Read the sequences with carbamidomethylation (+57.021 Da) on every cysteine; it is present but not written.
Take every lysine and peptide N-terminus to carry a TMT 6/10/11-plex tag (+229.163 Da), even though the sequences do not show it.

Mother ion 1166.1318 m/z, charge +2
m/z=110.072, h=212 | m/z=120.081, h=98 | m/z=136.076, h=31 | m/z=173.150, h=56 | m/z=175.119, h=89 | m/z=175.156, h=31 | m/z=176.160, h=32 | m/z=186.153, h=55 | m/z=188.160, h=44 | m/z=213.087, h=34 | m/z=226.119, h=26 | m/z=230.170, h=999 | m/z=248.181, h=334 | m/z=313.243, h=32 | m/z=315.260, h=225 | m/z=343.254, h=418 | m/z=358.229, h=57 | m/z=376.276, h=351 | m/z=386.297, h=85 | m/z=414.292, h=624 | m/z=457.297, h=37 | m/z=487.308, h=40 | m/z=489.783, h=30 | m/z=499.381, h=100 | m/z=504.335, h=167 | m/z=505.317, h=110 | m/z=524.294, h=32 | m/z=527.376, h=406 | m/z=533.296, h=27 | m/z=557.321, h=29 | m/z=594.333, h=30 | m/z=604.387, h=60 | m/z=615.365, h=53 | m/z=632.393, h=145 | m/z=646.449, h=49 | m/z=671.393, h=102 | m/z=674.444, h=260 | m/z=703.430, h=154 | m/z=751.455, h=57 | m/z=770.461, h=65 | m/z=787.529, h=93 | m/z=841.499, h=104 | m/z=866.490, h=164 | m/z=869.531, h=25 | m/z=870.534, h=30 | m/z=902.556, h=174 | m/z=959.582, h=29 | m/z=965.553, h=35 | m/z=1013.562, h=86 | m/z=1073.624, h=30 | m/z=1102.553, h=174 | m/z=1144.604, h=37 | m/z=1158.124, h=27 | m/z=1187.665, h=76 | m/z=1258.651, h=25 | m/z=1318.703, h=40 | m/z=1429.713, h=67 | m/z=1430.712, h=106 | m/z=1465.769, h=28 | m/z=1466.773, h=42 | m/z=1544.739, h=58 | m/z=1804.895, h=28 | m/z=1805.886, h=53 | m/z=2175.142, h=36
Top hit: LAIFIDGNNMFYAQQK (confidence 99%)
Mass error: -0.4 ppm | Matched intensity: 73% | Cleavages seen: 15 of 15 | From protein: Low amplitude and bright protein LabA (labA, Q31LZ8) | Residues: 8-23 | Species: Synechococcus elongatus | Order not fixed by the main ion series: none
Identified fragments: cleaved tag 230.170; b2 414.292; b1 343.254; b3 527.376; y1 376.276; b4 674.444; a1 315.260; b6 902.556; y2 504.335; y5 866.490; y4 703.430; y3 632.393; y10 13C 1430.712; a3 499.381; Imm-F 120.081; b5 787.529; y6 1013.562; a2 386.297; b9 1187.665; y10 1429.713; y11 1544.739; y3-NH3 615.365; y13 13C 1805.886; a4 646.449; b11 13C 1466.773; b10 1318.703; y2-NH3 487.308; y7 1144.604; Imm-Y 136.076; b8 1073.624; b7 959.582; y13 1804.895; b11 1465.769; y8 1258.651

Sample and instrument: organism=Synechococcus elongatus PCC 7942 = FACHB-805. The sample: strain: PCC 7942; method: TMT labelling, nanoLC-MS/MS Q Exactive HF-X, HCD DDA; mixed conditions: uninduced, 2 h induced, 4 h induced degron system (3 replicates each). The proteins had been digested by trypsin.